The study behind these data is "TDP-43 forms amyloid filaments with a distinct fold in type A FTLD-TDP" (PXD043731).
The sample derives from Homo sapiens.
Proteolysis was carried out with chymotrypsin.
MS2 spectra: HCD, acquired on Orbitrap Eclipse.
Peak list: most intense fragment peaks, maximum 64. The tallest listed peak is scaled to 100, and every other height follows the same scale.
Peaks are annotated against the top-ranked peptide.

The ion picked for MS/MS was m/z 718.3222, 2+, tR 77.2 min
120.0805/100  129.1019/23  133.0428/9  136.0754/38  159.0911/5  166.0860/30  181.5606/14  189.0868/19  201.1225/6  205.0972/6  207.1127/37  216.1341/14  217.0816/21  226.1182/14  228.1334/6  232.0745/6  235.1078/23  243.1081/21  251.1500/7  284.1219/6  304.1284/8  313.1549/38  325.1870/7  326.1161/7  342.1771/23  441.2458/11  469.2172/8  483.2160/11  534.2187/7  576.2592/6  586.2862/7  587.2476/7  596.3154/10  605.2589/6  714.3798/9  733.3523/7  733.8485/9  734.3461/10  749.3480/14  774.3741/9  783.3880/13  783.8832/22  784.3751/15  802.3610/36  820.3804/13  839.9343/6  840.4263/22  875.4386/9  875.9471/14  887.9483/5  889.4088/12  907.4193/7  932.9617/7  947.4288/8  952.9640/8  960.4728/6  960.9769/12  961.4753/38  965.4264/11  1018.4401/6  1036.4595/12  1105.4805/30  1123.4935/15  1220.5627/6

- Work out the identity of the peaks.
  120.0805,immonium F
313.1549,y2
136.0754,immonium Y
207.1127,YA-28 internal
802.3610,b8
166.0860,y1
1105.4805,b11-18
235.1078,YA internal
217.0816,b2
189.0868,a2
1123.4935,b11
216.1341,SK internal
1036.4595,b10
965.4264,b9
483.2160,b9^2
284.1219,GPE internal
1018.4401,b10-18
576.2592,b6

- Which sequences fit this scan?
  SESKSGPEYASFF (99%)